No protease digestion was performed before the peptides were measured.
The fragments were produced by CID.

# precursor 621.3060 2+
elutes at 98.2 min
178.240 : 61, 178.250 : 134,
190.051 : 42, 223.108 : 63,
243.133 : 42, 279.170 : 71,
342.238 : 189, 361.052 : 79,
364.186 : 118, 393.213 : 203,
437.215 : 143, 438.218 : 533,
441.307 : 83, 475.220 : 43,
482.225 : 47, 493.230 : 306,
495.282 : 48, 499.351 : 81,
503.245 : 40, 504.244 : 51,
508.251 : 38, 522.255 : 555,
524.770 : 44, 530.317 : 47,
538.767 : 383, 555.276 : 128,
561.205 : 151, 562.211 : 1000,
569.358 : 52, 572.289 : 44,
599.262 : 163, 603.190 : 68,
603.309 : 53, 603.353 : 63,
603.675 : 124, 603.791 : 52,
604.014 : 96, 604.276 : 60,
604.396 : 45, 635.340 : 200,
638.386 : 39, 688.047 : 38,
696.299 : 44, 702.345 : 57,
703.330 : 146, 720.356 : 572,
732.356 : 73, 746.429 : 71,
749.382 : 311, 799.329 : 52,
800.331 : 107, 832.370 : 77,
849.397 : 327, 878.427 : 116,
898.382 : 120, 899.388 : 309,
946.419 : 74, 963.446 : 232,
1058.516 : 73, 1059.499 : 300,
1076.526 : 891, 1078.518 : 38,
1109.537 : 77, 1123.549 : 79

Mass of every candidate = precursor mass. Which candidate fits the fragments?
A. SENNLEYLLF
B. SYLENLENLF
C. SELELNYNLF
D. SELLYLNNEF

SYLENLENLF, labeled B.

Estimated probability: 99%
Matched peaks: 223.108 -> a2+ | 243.133 -> int. LE | 279.170 -> y2+ | 364.186 -> b3+ | 393.213 -> y3+ | 475.220 -> b4-H2O+ | 493.230 -> b4+ | 504.244 -> y4-H2O+ | 522.255 -> y4+ | 635.340 -> y5+ | 702.345 -> b6-H2O+ | 703.330 -> b6-NH3+ | 720.356 -> b6+ | 732.356 -> y6-NH3+ | 749.382 -> y6+ | 832.370 -> b7-NH3+ | 849.397 -> b7+ | 878.427 -> y7+ | 946.419 -> b8-NH3+ | 963.446 -> b8+ | 1058.516 -> b9-H2O+ | 1059.499 -> b9-NH3+ | 1076.526 -> b9+